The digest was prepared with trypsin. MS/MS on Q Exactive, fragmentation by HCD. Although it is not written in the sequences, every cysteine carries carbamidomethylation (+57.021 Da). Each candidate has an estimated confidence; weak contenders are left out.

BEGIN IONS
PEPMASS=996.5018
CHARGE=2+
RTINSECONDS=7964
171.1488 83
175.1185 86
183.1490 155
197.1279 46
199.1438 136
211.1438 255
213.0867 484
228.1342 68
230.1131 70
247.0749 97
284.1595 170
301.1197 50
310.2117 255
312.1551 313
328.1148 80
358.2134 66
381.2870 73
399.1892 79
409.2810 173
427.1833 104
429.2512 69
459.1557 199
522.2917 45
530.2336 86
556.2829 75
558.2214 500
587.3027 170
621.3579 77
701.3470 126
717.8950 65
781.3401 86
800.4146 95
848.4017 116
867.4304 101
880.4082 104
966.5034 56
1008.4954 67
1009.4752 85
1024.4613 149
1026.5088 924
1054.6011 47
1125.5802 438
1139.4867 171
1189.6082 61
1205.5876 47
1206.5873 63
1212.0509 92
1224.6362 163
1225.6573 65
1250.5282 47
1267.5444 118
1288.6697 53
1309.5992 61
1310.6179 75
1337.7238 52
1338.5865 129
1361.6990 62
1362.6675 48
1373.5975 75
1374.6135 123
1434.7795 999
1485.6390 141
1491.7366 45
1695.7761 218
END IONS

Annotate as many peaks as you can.
587.3027 is y5 | 701.3470 is y6 +N | 800.4146 is y7 +V | 1026.5088 is y9 +PE | 1125.5802 is y10 +V | 1224.6362 is y11 +V | 1337.7238 is y12 +L | 1434.7795 is y13 +P | 717.8950 is y13 2+ | 247.0749 is b2 +MD | 459.1557 is b4 +PD | 558.2214 is b5 +V | 867.4304 is b8 +PLV | 966.5034 is b9 +V | 1008.4954 is y9-H2O | 1009.4752 is y9-NH3 | 171.1488 is int. VV-CO | 183.1490 is int. PL-CO | 197.1279 is int. VP | 199.1438 is int. VV | 211.1438 is int. PL | 213.0867 is int. DP | 310.2117 is int. VPL | 312.1551 is int. PDV | 328.1148 is int. DPD | 409.2810 is int. VPLV | 427.1833 is int. DPDV | 522.2917 is int. PDVPL | 621.3579 is int. PDVPLV

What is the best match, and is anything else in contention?
MDPDVPLVVPEVNPEDVK
P(correct): 99%

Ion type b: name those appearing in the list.
b2, b4, b5, b8 and b9.